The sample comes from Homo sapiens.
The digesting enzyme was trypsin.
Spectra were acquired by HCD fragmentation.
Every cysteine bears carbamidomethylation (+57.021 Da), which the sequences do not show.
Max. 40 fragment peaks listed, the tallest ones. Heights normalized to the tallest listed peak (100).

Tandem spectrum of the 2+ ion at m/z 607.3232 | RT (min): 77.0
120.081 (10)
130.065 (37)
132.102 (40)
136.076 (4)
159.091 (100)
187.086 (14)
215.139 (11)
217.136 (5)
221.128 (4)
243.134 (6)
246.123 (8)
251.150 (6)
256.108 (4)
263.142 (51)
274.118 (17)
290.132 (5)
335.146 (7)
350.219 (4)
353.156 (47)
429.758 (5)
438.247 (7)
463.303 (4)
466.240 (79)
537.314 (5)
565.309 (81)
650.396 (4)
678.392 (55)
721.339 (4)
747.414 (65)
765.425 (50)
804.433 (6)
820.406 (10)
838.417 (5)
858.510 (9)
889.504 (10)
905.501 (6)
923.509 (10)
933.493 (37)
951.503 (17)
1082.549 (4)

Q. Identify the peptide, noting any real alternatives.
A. {"NTHIVISWMI": 0.99}

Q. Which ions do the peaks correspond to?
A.
* 132.102 = y1 +I
* 263.142 = y2 +M
* 353.156 = b3 +NTH
* 466.240 = b4 +I
* 565.309 = b5 +V
* 678.392 = b6 +I
* 765.425 = b7 +S
* 951.503 = b8 +W
* 1082.549 = b9 +M
* 335.146 = b3-H2O
* 747.414 = b7-H2O
* 933.493 = b8-H2O
* 438.247 = a4
* 537.314 = a5
* 650.396 = a6
* 923.509 = a8
* 246.123 = int. SW-CO
* 251.150 = int. HI
* 256.108 = int. SW-H2O
* 274.118 = int. SW
* 350.219 = int. HIV
* 463.303 = int. HIVI
* 159.091 = imm(W)

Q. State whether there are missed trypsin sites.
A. Zero.

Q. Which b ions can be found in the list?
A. b3, b4, b5, b6, b7, b8 and b9.

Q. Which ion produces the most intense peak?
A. Peak m/z 159.091 -> imm(W): the immonium ion of tryptophan.